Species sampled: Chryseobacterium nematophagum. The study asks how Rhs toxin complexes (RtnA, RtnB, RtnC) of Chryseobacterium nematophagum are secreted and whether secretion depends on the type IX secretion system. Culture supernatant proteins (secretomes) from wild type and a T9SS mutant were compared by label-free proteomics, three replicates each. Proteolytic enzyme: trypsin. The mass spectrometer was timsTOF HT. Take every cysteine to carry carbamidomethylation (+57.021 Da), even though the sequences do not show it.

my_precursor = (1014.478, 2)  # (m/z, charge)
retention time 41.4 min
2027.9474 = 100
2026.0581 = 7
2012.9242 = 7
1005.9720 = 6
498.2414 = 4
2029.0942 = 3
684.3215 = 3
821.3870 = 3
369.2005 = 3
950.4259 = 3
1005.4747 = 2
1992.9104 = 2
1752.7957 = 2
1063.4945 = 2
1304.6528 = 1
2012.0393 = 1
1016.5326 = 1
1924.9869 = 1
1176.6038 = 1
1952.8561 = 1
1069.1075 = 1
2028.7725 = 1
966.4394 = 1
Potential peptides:
1. QFMTSEQLLEHWQ(deam)GHR [confident]
PTMs: deamidation on Q13
Elemental formula: C89H130N26O27S
Share of listed intensity explained: 83%
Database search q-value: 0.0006
Organism: Chryseobacterium nematophagum
Observed mass: 2026.941 Da
Residues whose order the peaks leave open: Q1-F2, M3-E6, G14-R16
Fragment annotation: 369.2005 [y3], 498.2414 [y4], 684.3215 [y5], 821.3870 [y6], 950.4259 [y7], 1063.4945 [y8], 1176.6038 [y9], 1304.6528 [y10], 1752.7957 [y14], 1005.4747 [prec-H2O(2+)], 1005.9720 [prec-NH3(2+)], 2027.9474 [prec]